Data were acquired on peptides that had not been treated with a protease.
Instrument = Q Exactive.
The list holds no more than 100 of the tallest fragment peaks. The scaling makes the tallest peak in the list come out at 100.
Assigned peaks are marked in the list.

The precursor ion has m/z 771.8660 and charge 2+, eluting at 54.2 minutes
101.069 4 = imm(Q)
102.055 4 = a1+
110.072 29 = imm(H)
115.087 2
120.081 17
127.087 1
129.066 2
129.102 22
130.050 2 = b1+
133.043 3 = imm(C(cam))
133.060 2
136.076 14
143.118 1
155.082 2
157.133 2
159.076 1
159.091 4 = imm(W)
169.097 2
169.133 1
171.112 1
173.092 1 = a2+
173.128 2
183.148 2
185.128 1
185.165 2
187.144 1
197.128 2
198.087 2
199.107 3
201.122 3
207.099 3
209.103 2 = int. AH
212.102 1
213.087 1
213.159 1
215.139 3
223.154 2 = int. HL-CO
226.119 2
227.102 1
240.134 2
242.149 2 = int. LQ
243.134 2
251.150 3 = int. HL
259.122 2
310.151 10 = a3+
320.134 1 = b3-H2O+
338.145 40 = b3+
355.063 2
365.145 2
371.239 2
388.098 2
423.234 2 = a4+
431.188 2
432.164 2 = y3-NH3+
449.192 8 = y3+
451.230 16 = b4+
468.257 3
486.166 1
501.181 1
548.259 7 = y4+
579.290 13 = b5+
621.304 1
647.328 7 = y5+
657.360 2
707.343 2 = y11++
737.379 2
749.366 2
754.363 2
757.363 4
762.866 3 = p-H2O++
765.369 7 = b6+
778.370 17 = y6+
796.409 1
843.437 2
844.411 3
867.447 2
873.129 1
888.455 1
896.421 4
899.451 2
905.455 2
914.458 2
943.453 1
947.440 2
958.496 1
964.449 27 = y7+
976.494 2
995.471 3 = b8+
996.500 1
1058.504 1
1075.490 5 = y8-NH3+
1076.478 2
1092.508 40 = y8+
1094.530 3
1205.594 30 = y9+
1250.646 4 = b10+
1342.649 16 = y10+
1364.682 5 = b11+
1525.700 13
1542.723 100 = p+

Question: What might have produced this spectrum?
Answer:
1. [+42.0106]-SAHLQWMVVRNC[+57.0215] (near certain)

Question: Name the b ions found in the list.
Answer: b1, b3, b4, b5, b6, b8, b10 and b11.

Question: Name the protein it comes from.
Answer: Large ribosomal subunit protein eL28 (Rpl28, P41105), residues 2 to 13.